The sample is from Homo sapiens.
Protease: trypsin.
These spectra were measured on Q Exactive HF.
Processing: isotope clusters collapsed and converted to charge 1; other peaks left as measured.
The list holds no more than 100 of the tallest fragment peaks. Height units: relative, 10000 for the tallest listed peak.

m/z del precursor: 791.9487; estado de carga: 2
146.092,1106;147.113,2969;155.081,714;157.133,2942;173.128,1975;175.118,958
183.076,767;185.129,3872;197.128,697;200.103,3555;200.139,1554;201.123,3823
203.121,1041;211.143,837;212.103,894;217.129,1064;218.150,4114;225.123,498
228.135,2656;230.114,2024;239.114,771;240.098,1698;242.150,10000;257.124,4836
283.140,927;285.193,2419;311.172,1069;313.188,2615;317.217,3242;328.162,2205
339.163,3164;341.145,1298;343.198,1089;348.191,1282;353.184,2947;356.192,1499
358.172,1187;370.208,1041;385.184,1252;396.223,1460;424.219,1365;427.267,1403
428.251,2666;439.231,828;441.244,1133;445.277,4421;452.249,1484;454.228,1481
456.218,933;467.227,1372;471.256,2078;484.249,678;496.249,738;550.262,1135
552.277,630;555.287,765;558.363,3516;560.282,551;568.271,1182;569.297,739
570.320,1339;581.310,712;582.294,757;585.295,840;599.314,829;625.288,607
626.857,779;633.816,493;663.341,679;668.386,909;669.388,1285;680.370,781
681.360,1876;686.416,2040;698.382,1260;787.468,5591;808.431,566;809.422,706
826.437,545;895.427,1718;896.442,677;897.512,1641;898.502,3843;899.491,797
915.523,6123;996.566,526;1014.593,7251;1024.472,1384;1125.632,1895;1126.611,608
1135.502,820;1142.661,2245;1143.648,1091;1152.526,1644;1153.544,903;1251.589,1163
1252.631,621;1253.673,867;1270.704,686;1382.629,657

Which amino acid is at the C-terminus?
K (lysine).

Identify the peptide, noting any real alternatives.
LAGAQQVQTQIQVAK
Est. probability: 99%

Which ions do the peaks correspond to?
147.113 = y1, 157.133 = a2, 185.129 = b2, 200.103 = internal AQ, 200.139 = y2-H2O, 201.123 = y2-NH3, 212.103 = internal QT-H2O, 218.150 = y2, 228.135 = internal QV, 230.114 = internal QT, 242.150 = b3, 257.124 = internal QQ, 285.193 = a4, 313.188 = b4, 317.217 = y3, 328.162 = internal AQQ, 343.198 = internal TQI, 356.192 = internal QQV, 358.172 = internal QTQ, 370.208 = internal QIQ, 385.184 = internal GAQQ, 424.219 = b5-NH3, 427.267 = y4-H2O, 428.251 = y4-NH3, 441.244 = b5, 445.277 = y4, 471.256 = internal QTQI, 484.249 = internal QQVQ, 552.277 = b6-NH3, 558.363 = y5, 569.297 = b6, 626.857 = y11-H2O^2+, 669.388 = y6-NH3, 686.416 = y6, 787.468 = y7, 897.512 = y8-H2O, 898.502 = y8-NH3, 915.523 = y8, 1014.593 = y9, 1125.632 = y10-NH3, 1142.661 = y10, 1253.673 = y11-NH3, 1270.704 = y11

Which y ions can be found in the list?
y1, y2, y3, y4, y5, y6, y7, y8, y9, y10 and y11.

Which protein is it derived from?
E1A-binding protein p400 (EP400, Q96L91), residues 3032 to 3046.

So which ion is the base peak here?
The peak at m/z 242.150 belongs to b3, i.e. the first 3 residues (LAG), charge 1+.

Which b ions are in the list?
b2, b3, b4, b5 and b6.